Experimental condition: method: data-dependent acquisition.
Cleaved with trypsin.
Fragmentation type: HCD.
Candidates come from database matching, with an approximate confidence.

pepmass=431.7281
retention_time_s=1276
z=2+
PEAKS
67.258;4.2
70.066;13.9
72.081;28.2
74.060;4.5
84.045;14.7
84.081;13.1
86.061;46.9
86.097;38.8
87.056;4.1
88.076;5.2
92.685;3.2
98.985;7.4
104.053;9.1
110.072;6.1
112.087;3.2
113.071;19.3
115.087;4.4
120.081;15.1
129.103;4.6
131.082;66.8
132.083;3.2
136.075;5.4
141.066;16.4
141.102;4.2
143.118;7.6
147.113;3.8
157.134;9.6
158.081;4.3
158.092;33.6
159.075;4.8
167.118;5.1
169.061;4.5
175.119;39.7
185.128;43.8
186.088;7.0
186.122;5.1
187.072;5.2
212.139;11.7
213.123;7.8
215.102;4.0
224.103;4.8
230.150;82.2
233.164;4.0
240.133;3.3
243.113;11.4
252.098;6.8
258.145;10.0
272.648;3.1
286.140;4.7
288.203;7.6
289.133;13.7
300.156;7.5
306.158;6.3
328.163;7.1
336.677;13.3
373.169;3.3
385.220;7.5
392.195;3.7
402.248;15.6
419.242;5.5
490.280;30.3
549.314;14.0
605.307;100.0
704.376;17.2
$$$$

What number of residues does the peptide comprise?
7 residues in total.

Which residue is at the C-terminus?
Arginine, symbol R.

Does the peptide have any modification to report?
Yes (carbamidomethylation on the N-terminus).

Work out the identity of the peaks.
{"y5": 605.307, "a2": 230.150, "a1": 131.082, "int. AL": 185.128, "y1": 175.119, "imm L/I": 86.097, "y1-NH3": 158.092, "y4": 490.280, "imm V": 72.081, "y6": 704.376, "y2-NH3": 289.133, "b2": 258.145, "int. AL-CO": 157.134, "imm M": 104.053, "int. DAL": 300.156, "y2": 306.158, "y3": 419.242, "int. DA": 187.072, "b1": 159.075, "int. VDA": 286.140, "imm T": 74.060, "int. VD": 215.102, "b2-H2O": 240.133, "b3": 373.169, "imm R-NH3": 112.087, "a1 M+1": 132.083}

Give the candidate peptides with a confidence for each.
(cam)-TVDALMR
Probability: 85%
Alternative assignments: none

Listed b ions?
b1, b2 and b3.

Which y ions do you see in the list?
y1, y2, y3, y4, y5 and y6.